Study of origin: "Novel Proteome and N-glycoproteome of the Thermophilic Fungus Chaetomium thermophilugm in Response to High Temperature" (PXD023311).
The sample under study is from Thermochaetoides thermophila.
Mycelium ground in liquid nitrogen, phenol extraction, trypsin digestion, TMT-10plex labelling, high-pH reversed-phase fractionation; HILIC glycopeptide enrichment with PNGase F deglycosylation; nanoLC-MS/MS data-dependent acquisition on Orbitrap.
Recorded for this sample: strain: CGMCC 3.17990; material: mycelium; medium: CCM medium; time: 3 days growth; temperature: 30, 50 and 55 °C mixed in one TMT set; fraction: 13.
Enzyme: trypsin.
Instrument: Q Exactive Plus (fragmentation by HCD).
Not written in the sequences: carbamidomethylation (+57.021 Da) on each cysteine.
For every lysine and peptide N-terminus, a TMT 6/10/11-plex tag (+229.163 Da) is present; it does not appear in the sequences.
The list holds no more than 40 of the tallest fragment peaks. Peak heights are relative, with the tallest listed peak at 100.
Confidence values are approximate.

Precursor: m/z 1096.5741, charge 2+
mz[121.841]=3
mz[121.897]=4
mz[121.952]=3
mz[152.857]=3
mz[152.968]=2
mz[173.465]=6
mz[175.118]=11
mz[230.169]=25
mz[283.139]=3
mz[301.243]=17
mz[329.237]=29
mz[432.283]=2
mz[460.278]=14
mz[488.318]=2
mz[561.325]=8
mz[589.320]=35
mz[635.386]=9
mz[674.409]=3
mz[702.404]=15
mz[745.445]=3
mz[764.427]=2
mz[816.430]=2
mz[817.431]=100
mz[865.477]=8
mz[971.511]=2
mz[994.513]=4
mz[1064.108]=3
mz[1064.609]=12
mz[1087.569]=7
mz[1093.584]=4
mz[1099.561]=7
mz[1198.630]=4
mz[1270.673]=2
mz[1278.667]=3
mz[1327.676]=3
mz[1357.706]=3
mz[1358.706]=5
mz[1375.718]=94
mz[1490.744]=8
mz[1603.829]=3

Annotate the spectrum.
175.118  y1
488.318  y4
635.386  y5
764.427  y6
865.477  y7
994.513  y8
1093.584  y9
1278.667  y11
1375.718  y12
1490.744  y13
1603.829  y14
329.237  b1
460.278  b2
589.320  b3
702.404  b4
817.431  b5
971.511  b7
1099.561  b8
1198.630  b9
1327.676  b10
1357.706  y12-H2O
301.243  a1
432.283  a2
561.325  a3
674.409  a4
1087.569  parent-H2O 2+
283.139  internal-PGQ
230.169  whole tag

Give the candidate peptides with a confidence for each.
VMEIDPGQVETEFSIIR, very strong, 99%

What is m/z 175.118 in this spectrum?
m/z 175.118 represents y1, namely the last residue (R), charge 1+.